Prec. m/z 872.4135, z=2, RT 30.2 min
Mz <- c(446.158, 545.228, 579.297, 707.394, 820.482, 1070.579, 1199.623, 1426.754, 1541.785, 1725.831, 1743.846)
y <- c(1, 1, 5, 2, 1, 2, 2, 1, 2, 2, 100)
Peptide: SDDQVESYIKPSYGR, probability 99%
Modified residues: none
Share of listed intensity explained: 99%
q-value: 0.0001
Source protein: Uncharacterized protein At5g39570 (At5g39570, Q9FKA5)
Protein positions: 276-290
Residues the ladder does not order: S1-D2, S7-Y8, P11-R15
Peak labels: 579.297 -> y5, 707.394 -> y6, 820.482 -> y7, 1070.579 -> y9, 1199.623 -> y10, 1426.754 -> y12, 1541.785 -> y13, 446.158 -> b4, 545.228 -> b5, 1743.846 -> precursor

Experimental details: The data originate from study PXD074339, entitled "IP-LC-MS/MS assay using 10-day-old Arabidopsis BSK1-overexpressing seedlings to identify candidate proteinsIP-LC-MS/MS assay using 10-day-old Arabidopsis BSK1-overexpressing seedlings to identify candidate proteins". The biological source of the sample is Arabidopsis thaliana. Sample details: material: seedlings; time: 10 days; extract: anti-GFP immunoprecipitation. Digest: trypsin. Precursors were fragmented using CID; instrument: timsTOF Pro.